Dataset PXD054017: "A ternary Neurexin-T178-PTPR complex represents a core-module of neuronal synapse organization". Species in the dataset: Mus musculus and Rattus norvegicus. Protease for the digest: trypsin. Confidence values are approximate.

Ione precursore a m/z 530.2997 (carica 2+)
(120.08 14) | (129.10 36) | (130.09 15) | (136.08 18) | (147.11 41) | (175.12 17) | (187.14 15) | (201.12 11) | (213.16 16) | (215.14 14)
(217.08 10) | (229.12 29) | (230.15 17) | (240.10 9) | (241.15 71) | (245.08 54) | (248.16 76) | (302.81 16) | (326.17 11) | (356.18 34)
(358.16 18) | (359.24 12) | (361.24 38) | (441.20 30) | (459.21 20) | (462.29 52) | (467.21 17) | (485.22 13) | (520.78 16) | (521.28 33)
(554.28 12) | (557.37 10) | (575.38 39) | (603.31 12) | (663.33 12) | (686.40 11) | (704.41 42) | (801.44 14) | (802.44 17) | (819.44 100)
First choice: (fo)-VLDELTLTK 0.90
Share of listed intensity explained: 78% | Bond coverage: 7 of 8 | Protein: Keratin, type I cytoskeletal 10 (KRT10, P13645) | Protein positions: 258-266 | Species: Homo sapiens | Neutral mass: 1058.585 Da
Fragment annotation: y7 (819.44), y2 (248.16), b2 (241.15), internal-DE (245.08), y4 (462.29), y6 (704.41), y1 (147.11), y5 (575.38), y3 (361.24), y1-H2O (129.10), b3 (356.18), internal-LD (229.12), internal-DELT (459.21), internal-LDE (358.16), y2-H2O (230.15), b4-H2O (467.21), a2 (213.16), internal-LT-CO (187.14), y1-NH3 (130.09), internal-LT (215.14), y7-H2O (801.44), b4 (485.22), y6-H2O (686.40), internal-LD-CO (201.12), internal-DE-CO (217.08), y5-H2O (557.37)